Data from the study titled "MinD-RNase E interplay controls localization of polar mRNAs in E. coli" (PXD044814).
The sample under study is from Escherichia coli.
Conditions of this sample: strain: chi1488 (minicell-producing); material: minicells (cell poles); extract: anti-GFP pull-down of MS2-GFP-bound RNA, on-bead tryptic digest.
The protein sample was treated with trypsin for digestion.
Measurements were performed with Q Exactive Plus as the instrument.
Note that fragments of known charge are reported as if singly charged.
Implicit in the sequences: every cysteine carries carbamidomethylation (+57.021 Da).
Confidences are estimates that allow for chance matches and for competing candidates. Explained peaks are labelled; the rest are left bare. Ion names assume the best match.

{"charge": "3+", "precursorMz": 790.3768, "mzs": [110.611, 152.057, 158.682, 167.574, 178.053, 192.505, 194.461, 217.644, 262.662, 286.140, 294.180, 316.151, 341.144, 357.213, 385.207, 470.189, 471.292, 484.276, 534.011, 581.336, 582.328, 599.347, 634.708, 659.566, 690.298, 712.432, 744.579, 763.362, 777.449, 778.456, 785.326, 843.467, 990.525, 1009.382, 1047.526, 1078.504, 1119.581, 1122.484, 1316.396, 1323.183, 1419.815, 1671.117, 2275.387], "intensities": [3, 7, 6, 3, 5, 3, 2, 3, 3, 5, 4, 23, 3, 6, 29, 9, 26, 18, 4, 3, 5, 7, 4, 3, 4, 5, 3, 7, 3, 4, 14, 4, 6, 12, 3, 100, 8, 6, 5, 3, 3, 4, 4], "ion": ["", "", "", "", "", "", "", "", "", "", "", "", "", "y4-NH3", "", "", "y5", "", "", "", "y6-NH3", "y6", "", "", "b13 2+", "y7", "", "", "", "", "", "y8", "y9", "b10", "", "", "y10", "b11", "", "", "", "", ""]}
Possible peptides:
1. GGEHADNNVDIQEFMIQPVGAK (90%)
Mods: none | Calculated monoisotopic mass: 2368.1118 Da | Precursor error: -1.3 ppm | Share of listed intensity explained: 23% | Protein match: Enolase (eno, P0A6Q1) | Precursor neutral mass: 2368.109 Da